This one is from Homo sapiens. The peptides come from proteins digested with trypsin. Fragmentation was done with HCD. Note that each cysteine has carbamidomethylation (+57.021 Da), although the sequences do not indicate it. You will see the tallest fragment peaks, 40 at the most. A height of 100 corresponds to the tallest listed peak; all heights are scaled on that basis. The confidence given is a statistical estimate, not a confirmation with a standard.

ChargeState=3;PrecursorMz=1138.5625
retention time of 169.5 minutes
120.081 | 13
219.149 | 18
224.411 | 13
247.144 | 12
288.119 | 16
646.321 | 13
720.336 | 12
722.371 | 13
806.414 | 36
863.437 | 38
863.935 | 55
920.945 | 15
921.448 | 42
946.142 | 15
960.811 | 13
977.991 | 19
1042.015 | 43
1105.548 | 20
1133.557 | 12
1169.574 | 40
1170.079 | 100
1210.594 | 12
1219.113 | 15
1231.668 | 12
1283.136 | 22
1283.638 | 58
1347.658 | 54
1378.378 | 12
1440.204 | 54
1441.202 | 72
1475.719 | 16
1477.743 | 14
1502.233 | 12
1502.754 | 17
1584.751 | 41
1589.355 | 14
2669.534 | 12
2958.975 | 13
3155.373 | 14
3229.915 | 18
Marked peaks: 722.37 y13++, 806.41 y15++ +PA, 863.44 y17++ +GG, 920.95 y18++ +D, 1105.55 y21++ +QQL, 1169.57 y22++ +Q, 1219.11 y23++ +V, 1283.14 y24++ +Q, 1440.20 y26++ +WQ, 1475.72 y27++ +A, 247.14 b2 +FV, 720.34 b6, 1210.59 y23-NH3++, 219.15 a2, 288.12 internal-SEA, 120.08 Imm-F, 863.94 y17++ iso1, 921.45 y18++ iso1, 1170.08 y22++ iso1, 1283.64 y24++ iso1
Hits:
1) FVSEAWQQVQQQLDGGPAGEGGPRPVQYVER with an M+1 precursor (prob. 0.90)
Elemental formula: C150H226N44O48; Calculated monoisotopic mass: 3411.6596 Da; Intensity explained: 58%; From protein: MAPK regulated corepressor interacting protein 2 (MCRIP2, Q9BUT9); Position in protein: 100-130; Residues the ladder does not order: F1-V2, S3-E4, Q11-L13, P17-A18, G19-R31